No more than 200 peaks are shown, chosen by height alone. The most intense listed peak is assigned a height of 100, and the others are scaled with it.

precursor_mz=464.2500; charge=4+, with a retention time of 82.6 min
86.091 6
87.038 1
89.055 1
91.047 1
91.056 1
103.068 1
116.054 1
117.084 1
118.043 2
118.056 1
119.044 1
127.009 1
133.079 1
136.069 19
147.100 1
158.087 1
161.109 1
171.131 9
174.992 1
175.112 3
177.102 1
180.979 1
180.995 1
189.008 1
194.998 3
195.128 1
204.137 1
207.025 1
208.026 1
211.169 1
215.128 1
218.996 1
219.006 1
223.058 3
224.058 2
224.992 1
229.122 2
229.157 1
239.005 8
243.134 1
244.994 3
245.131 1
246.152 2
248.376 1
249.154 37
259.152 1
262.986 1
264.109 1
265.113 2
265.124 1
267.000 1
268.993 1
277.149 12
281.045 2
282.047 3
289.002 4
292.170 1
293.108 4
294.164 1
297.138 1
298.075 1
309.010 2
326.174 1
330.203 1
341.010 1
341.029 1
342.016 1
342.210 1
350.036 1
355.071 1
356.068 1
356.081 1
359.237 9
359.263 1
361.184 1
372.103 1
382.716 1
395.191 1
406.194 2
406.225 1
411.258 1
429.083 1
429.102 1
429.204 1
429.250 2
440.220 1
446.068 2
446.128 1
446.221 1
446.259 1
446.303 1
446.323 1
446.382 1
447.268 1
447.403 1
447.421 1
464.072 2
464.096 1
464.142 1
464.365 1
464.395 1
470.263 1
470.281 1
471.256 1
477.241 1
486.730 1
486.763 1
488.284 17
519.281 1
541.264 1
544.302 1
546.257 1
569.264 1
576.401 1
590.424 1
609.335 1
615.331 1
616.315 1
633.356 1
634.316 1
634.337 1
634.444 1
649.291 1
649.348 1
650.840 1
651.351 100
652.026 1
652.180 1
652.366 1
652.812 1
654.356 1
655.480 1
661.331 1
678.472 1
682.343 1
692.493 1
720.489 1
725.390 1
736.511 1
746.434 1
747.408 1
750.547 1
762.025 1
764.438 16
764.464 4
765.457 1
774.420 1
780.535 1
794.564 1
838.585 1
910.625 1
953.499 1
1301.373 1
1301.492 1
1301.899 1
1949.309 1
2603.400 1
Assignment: LDIEYHNIFRKDYK (doubtful); LDIEYHNLFRKDYK (doubtful)
The sequence fits with Ile and with Leu.
Marked peaks (best match):
- y4++, 277.149
- b2, 229.122
- b3, 342.210
- b4, 471.256
- b5, 634.316
- b10++, 651.351
- b11+++, 477.241
- y2-H2O, 292.170
- b5-H2O, 616.315
- internal-IEY, 406.194

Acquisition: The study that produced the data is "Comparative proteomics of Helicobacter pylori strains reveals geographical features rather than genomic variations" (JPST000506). Conditions of this sample: organism: Helicobacter pylori. Proteolysis was carried out with trypsin.